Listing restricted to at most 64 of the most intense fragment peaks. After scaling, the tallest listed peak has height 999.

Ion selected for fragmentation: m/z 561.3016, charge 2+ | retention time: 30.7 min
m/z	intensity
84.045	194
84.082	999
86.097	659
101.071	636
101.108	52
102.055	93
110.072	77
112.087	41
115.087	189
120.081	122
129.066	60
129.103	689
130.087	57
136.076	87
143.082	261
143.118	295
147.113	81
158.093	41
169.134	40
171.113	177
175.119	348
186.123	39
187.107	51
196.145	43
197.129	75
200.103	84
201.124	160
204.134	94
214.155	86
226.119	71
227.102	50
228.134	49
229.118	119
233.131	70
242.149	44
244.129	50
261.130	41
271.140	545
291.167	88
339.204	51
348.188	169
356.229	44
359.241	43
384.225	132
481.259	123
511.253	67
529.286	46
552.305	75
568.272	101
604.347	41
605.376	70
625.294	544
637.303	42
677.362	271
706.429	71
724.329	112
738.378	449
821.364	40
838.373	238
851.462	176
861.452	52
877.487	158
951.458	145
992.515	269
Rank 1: AAQIIGGYGSGK - 0.99
Mods: none
Calculated mass: 1120.5877 Da
Explained intensity: 63%
Bond coverage: 10 of 11
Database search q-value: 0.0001
Organism: Moorella thermoacetica
What each peak is:
- 84.045: immonium Q-NH3
- 84.082: immonium K-NH3
- 86.097: immonium L/I
- 101.071: immonium Q
- 101.108: immonium K
- 115.087: a2+
- 129.103: y1-H2O+
- 130.087: y1-NH3+
- 136.076: immonium Y
- 143.082: b2+
- 147.113: y1+
- 186.123: y2-H2O+
- 187.107: y2-NH3+
- 204.134: y2+
- 228.134: IGG internal
- 271.140: b3+
- 291.167: y3+
- 348.188: y4+
- 356.229: a4+
- 384.225: b4+
- 481.259: y10-H2O++
- 511.253: y5+
- 568.272: y6+
- 625.294: y7+
- 738.378: y8+
- 851.462: y9+

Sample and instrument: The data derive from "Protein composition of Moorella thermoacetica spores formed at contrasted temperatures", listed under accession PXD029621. The analysed material came from Moorella thermoacetica ATCC 39073. Spores lysed by bead beating, proteins given a short SDS-PAGE migration and in-gel trypsin digestion; nanoLC C18 75-min gradient on a Q Exactive Plus, data-dependent HCD, label-free spectral counting. Sample details: strain: ATCC 39073; material: spores; treatment: sporulation at 55 °C; medium: meat liver agar; extract: total spore protein extract. Enzyme used for proteolysis: trypsin. Fragmentation by HCD; spectra measured on Exactive Plus.